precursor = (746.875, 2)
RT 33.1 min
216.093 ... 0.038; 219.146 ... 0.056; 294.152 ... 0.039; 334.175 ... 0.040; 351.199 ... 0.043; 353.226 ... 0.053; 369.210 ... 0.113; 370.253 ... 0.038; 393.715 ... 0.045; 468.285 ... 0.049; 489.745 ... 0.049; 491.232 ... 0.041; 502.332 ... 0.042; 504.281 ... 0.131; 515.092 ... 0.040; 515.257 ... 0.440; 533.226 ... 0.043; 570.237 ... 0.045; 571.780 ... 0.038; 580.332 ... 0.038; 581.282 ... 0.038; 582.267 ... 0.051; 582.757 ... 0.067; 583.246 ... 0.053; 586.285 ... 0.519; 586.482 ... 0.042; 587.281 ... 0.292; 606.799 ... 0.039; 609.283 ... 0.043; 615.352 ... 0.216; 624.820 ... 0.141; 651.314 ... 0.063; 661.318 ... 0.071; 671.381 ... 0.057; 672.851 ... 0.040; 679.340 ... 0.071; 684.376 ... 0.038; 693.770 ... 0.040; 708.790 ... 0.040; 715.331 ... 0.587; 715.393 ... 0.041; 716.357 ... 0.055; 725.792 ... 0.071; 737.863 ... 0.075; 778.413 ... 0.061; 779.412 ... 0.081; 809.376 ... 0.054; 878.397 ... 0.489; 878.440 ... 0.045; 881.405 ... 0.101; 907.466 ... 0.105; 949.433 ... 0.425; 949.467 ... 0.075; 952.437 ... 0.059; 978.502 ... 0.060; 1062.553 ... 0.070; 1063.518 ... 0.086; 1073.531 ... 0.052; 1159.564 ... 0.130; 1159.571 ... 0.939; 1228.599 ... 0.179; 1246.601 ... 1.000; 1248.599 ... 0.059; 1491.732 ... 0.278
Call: FVSPIAYQ(deam)APQDR
Match confidence: 98%
PTMs: deamidation on Q8; Calculated mass: 1491.7358 Da; Matched intensity: 63%; Bond coverage: 7 of 12; Precursor neutral mass: 1491.735 Da; Order not fixed by the main ion series: F1-V2, P4-I5, P10-R13
Peak assignments: 515.257: y4; 586.285: y5; 715.331: y6; 878.397: y7; 949.433: y8; 1159.571: y10; 1246.601: y11; 334.175: b3; 615.352: b6; 778.413: b7; 907.466: b8; 978.502: b9; 571.780: y10-NH3^2; 1228.599: y11-H2O; 219.146: a2; 737.863: parent-H2O^2; 369.210: int. SPIA

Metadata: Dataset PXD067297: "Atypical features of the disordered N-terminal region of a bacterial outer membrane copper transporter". Taxon: Caulobacter vibrioides NA1000. Experimental condition: strain: NA1000; medium: PYE. Digested with trypsin. Tandem mass spectra were obtained on timsTOF Pro.